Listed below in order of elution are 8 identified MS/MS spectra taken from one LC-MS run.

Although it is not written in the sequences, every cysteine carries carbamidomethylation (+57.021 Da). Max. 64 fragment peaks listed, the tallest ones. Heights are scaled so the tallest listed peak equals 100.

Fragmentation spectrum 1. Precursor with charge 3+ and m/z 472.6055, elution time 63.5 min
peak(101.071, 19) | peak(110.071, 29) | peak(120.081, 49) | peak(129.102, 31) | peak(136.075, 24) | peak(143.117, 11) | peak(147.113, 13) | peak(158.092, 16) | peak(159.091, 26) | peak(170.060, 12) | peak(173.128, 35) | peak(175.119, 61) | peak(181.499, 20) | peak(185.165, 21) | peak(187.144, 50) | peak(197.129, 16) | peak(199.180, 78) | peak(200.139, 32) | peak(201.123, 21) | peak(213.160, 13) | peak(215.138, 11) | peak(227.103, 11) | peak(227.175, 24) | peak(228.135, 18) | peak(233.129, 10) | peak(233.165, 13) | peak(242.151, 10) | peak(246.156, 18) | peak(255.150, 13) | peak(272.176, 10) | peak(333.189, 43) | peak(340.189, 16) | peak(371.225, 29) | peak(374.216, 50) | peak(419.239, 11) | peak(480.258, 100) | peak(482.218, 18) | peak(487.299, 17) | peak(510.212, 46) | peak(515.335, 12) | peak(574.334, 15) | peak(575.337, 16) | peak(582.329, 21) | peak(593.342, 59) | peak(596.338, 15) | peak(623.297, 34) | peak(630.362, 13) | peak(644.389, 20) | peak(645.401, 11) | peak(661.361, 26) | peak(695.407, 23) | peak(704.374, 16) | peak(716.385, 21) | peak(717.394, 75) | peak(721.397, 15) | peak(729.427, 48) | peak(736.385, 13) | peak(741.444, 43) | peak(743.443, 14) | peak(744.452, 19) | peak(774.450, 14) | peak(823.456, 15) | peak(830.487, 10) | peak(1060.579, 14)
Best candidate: NIKPELQIFSAR
Posterior probability: 0.99
Mods: none; From protein: Vacuolar protein sorting 16, putative (TGME49_320670, A0A125YWI2); Order taken from the database: N1-I2, P4-E5
Annotation:
- 101.07: immonium Q
- 120.08: immonium F
- 158.09: y1-NH3
- 175.12: y1
- 200.14: a2
- 228.14: b2
- 246.16: y2
- 333.19: y3
- 340.19: int. PEL
- 480.26: y4
- 575.34: y5-H2O
- 582.33: b5
- 593.34: y5
- 695.41: b6
- 704.37: y6-NH3
- 721.40: y6
- 1060.58: y9
Probably co-isolated: EGGFHLLSSIQAR, 3+, precursor 472.25. Ions: y3 374.22, y4 487.30, y5 574.33, y6 661.36, y7 774.45

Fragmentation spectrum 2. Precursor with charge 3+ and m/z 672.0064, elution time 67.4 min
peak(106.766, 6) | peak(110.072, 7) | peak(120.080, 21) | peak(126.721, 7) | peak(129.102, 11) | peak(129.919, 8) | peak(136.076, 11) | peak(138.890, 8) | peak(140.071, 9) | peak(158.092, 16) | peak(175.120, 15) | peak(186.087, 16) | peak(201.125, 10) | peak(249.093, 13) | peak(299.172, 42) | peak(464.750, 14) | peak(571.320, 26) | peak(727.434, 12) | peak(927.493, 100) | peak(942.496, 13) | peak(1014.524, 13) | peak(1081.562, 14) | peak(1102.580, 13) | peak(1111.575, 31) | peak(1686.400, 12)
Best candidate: NALFSAGAGNPSPTSAPGLER
Posterior probability: 0.90
Mods: none; From protein: Protein phosphatase 2C domain-containing protein (TGME49_278510, S8EWC1); Order taken from the database: N1-A2, F4-N10, P13-A16, P17-E20
Annotation:
- 120.08: immonium F
- 158.09: a2
- 175.12: y1
- 186.09: b2
- 299.17: b3
- 571.32: y5
- 927.49: y9
- 1014.52: y10
- 1111.58: y11

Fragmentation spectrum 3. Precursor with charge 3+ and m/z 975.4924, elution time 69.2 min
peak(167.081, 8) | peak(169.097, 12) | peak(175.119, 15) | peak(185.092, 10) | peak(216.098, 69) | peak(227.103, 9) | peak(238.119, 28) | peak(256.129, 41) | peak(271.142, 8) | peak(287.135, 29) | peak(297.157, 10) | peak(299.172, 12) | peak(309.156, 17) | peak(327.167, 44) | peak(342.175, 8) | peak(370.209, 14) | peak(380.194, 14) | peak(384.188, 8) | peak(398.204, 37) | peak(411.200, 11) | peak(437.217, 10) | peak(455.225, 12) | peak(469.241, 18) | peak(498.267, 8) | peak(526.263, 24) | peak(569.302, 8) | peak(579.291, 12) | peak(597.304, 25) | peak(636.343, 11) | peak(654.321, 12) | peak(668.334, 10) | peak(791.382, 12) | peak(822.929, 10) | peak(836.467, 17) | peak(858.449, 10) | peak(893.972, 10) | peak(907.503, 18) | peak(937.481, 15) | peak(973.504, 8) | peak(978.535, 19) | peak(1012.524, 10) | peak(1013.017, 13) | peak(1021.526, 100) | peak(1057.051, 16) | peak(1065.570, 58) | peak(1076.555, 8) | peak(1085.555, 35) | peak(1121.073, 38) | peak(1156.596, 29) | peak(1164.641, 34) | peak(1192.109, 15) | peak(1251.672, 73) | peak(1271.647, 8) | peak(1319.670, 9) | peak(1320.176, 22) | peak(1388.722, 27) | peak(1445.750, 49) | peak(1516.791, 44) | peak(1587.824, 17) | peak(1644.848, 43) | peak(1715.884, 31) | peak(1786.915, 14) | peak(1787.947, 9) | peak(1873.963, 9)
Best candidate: SQAPSAAAAGAPASAAGAAGHSVSAASLQGLYR
Posterior probability: 0.98
Mods: none; From protein: RbAp48 (TGME49_264820, S8G7S1); Order taken from the database: S1-Q2, S5-A6, P12-A13, S27-L28, Q29-Y32
Annotation:
- 167.08: int. PS-H2O
- 169.10: int. AP
- 175.12: y1
- 185.09: int. PS
- 216.10: b2
- 238.12: int. APS-H2O
- 256.13: int. APS
- 271.14: int. AAAG
- 287.14: b3
- 297.16: int. QAP
- 299.17: int. LQG
- 327.17: int. APSA
- 384.19: b4
- 398.20: int. PSAAA
- 411.20: int. HSVS
- 455.23: int. PASAAG
- 469.24: int. PSAAAA
- 636.34: y5
- 822.93: y17(2+)
- 836.47: y7
- 858.45: y18(2+)
- 893.97: y19(2+)
- 907.50: y8
- 937.48: y20(2+)
- 978.54: y9
- 1012.52: y22-H2O(2+)
- 1013.02: y22-NH3(2+)
- 1021.53: y22(2+)
- 1057.05: y23(2+)
- 1065.57: y10
- 1076.56: y24-H2O(2+)
- 1085.56: y24(2+)
- 1121.07: y25(2+)
- 1156.60: y26(2+)
- 1164.64: y11
- 1192.11: y27(2+)
- 1251.67: y12
- 1319.67: y30(2+)
- 1320.18: y30(2+) isotope
- 1388.72: y13
- 1445.75: y14
- 1516.79: y15
- 1587.82: y16
- 1644.85: y17
- 1715.88: y18
- 1786.92: y19
- 1873.96: y20

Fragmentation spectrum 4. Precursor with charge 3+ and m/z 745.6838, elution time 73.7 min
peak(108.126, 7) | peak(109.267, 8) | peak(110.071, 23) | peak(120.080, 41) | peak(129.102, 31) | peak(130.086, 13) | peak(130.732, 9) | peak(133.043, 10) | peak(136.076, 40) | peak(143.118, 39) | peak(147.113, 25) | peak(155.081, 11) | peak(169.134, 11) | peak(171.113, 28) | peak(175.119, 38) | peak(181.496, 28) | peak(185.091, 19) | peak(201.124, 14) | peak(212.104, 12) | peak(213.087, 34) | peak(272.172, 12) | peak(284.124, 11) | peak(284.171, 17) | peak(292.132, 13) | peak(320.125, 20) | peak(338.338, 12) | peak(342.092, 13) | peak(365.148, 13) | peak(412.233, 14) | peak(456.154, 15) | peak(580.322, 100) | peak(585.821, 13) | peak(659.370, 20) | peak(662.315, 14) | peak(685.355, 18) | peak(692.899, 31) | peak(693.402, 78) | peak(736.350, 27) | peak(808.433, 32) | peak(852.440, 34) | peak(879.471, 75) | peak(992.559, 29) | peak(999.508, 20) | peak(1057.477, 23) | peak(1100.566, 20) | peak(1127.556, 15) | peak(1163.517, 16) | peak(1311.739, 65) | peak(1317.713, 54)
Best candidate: GLQDDDNCPDLLADLPAQHK
Posterior probability: 0.99
Mods: only the fixed ones; From protein: Uncharacterized protein (TGME49_234250, S8ETW5); Order taken from the database: G1-L2, Q3-C8, P9-L11, P16-A17
Annotation:
- 110.07: immonium H
- 129.10: y1-H2O
- 130.09: y1-NH3
- 133.04: immonium C(cam)
- 143.12: a2
- 147.11: y1
- 171.11: b2
- 185.09: int. PD-CO
- 213.09: int. PD
- 284.17: y2
- 412.23: y3
- 580.32: y5
- 659.37: y12(2+)
- 693.40: y6
- 808.43: y7
- 879.47: y8
- 992.56: y9
- 1317.71: y12

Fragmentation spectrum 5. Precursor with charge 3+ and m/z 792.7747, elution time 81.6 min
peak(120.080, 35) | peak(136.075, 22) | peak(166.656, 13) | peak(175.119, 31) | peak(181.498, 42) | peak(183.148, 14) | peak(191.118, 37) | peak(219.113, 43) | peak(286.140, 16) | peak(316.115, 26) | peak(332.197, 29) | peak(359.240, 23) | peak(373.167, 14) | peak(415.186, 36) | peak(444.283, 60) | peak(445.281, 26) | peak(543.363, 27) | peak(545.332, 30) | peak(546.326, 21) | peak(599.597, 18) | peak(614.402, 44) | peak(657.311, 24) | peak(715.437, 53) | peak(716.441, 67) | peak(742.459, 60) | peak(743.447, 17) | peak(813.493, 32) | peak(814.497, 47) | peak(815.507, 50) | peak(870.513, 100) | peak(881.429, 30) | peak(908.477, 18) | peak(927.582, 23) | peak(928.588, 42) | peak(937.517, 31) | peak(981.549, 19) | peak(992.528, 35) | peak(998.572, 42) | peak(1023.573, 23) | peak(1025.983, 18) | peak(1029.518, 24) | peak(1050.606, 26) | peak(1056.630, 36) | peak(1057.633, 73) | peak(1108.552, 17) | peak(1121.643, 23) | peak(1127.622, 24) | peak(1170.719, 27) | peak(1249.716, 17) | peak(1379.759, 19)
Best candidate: AFLVLQHAGLAQEQGAQAAIAIR
Posterior probability: 0.98
Mods: none; From protein: Uncharacterized protein (TGME49_289540, S8EZZ7); Order taken from the database: A1-F2, V4-G9, A19-I20, A21-I22
Annotation:
- 120.08: immonium F
- 175.12: y1
- 191.12: a2
- 219.11: b2
- 332.20: b3
- 359.24: y3
- 543.36: y5
- 614.40: y6
- 742.46: y7
- 813.49: y8
- 870.51: y9
- 908.48: b18-H2O(2+)
- 937.52: b9
- 981.55: y10-NH3
- 998.57: y10
- 1050.61: b10
- 1121.64: b11
- 1127.62: y11
- 1249.72: b12

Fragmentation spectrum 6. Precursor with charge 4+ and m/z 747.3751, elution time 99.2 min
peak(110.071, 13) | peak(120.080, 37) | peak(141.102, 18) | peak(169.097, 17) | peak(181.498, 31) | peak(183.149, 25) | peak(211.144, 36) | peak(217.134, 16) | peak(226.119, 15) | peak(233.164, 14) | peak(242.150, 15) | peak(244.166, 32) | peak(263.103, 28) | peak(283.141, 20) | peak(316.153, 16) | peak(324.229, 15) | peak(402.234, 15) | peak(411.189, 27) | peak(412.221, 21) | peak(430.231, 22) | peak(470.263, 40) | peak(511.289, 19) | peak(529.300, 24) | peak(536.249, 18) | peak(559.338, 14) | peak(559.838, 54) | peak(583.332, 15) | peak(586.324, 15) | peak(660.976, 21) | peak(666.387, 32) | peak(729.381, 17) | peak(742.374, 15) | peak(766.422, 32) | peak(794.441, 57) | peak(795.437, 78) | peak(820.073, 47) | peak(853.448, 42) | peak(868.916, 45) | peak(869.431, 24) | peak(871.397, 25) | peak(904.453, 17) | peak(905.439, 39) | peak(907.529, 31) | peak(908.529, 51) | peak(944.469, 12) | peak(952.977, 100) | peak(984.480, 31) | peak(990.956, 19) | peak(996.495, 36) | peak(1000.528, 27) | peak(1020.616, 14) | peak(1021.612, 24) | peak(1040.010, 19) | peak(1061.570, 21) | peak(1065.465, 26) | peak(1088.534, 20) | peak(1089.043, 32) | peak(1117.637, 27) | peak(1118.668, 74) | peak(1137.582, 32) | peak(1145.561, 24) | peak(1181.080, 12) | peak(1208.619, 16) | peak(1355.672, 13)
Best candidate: TSAGLVPAGGPSSPAFSFFAHFSPLSGHQK
Posterior probability: 0.99
Mods: none; From protein: protein-tyrosine-phosphatase (TGME49_268770, S8EXR4); Order taken from the database: T1-L5, A15-F19, P24-K30
Annotation:
- 110.07: immonium H
- 120.08: immonium F
- 226.12: int. PAG
- 242.15: int. AGL
- 283.14: int. PAGG
- 402.23: a5
- 412.22: b5-H2O
- 430.23: b5
- 511.29: b6-H2O
- 529.30: b6
- 766.42: y7
- 820.07: y24(3+)
- 853.45: y8
- 904.45: y16(2+)
- 944.47: y17-NH3(2+)
- 952.98: y17(2+)
- 996.50: y18(2+)
- 1000.53: y9
- 1040.01: y19(2+)
- 1088.53: y20(2+)
- 1089.04: y20(2+) isotope
- 1137.58: y10
- 1145.56: y22(2+)
- 1181.08: y23(2+)
- 1208.62: y11
Probably co-isolated: FDLPLLGAPVPEPK, 2+, precursor 746.93. Ions: y2 244.17, b2 263.10, y4 470.26, b5 586.32, y6 666.39, y8 794.44, y9 907.53, y10 1020.62

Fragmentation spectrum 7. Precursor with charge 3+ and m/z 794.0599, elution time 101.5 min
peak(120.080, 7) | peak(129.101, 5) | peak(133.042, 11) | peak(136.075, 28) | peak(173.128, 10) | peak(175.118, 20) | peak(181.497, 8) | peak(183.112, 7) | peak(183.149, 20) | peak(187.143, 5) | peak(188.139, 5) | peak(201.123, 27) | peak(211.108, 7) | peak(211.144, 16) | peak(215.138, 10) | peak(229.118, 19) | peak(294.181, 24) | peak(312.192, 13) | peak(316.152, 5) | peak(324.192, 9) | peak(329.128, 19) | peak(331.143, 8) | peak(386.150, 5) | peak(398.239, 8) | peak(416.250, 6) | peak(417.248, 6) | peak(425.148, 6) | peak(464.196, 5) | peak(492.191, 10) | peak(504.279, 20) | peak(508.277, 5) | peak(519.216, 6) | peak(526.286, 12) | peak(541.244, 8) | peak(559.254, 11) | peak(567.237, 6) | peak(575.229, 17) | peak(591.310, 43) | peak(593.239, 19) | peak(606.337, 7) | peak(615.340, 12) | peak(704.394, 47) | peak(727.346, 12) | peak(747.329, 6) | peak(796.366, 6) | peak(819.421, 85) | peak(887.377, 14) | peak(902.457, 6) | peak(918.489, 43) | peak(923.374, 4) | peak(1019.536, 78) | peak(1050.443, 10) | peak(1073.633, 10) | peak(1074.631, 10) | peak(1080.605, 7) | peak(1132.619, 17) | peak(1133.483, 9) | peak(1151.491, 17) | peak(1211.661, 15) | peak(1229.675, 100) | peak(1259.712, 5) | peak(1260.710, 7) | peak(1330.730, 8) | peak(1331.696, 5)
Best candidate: EVLGCPACYTPLTVDLSSLER
Posterior probability: 0.99
Mods: only the fixed ones; From protein: SWI2/SNF2-containing protein RAD16 (RAD16, S8GFC4); Order taken from the database: E1-V2, L3-C5, P6-A7, L19-E20
Annotation:
- 133.04: immonium C(cam)
- 136.08: immonium Y
- 175.12: y1
- 183.15: int. PL-CO
- 187.14: int. LT-CO
- 201.12: a2
- 211.11: b2-H2O
- 211.14: int. PL
- 215.14: int. LT
- 229.12: b2
- 294.18: int. TPL-H2O
- 312.19: int. TPL
- 316.15: int. TVD
- 324.19: b3-H2O
- 329.13: int. CPA
- 331.14: int. LGC
- 386.15: int. GCPA
- 417.25: y3
- 425.15: int. CYT
- 492.19: int. PACY
- 504.28: y4
- 526.29: int. PLTVD
- 541.24: b5-H2O
- 559.25: b5
- 591.31: y5
- 593.24: int. PACYT
- 606.34: y11-H2O(2+)
- 615.34: y11(2+)
- 704.39: y6
- 727.35: b7
- 819.42: y7
- 887.38: b8
- 902.46: y16-H2O(2+)
- 918.49: y8
- 1019.54: y9
- 1050.44: b9
- 1132.62: y10
- 1133.48: b10-H2O
- 1151.49: b10
- 1211.66: y11-H2O
- 1229.68: y11
- 1330.73: y12

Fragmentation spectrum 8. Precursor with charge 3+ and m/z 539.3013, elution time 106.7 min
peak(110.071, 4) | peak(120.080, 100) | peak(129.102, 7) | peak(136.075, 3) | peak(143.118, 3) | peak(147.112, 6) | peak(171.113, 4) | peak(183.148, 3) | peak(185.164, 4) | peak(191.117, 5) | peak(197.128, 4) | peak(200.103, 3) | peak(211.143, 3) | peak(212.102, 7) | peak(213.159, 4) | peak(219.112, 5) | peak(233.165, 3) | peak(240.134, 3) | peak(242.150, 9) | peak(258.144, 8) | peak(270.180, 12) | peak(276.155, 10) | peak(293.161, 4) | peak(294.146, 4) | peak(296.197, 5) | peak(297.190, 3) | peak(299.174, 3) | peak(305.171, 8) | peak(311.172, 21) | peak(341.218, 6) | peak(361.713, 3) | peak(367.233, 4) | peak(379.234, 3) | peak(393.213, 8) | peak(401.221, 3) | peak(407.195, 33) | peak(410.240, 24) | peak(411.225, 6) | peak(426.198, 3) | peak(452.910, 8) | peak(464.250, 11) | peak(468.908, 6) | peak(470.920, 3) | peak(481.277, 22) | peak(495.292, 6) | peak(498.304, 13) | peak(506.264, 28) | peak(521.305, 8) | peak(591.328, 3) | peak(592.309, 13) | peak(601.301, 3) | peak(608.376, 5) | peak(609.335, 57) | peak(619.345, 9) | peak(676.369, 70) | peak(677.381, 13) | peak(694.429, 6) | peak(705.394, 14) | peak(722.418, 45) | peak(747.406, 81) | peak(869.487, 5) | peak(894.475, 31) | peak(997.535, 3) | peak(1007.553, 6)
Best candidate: NPVVAQLFAGIVMEK
Posterior probability: 0.99
Mods: none; From protein: Myosin-A (O00934); Order taken from the database: N1-P2
Annotation:
- 120.08: immonium F
- 129.10: y1-H2O
- 143.12: int. VA-CO
- 147.11: y1
- 171.11: int. VA
- 185.16: int. IV-CO
- 191.12: int. FA-CO
- 197.13: int. PV
- 200.10: int. AQ
- 212.10: b2
- 213.16: int. IV
- 219.11: int. FA
- 242.15: int. QL
- 258.14: y2-H2O
- 270.18: int. VVA
- 276.16: y2
- 293.16: b3-H2O
- 294.15: b3-NH3
- 296.20: int. PVV
- 311.17: b3
- 341.22: int. AGIV
- 367.23: int. PVVA
- 393.21: b4-NH3
- 401.22: int. GIVM
- 407.20: y3
- 410.24: b4
- 464.25: b5-NH3
- 481.28: b5
- 495.29: int. PVVAQ
- 506.26: y4
- 591.33: b6-H2O
- 592.31: b6-NH3
- 608.38: int. PVVAQL
- 609.34: b6
- 619.35: y5
- 676.37: y6
- 694.43: a7
- 705.39: b7-NH3
- 722.42: b7
- 747.41: y7
- 869.49: b8
- 894.48: y8
- 1007.55: y9

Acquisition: The sample originates from Toxoplasma gondii ME49. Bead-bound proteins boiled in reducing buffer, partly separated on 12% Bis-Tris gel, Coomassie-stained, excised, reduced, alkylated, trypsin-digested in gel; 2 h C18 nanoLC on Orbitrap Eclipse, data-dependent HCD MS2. Sample details: strain: ME49; extract: in-gel tryptic digest. Digestion was done with trypsin. Instrument: Orbitrap Eclipse.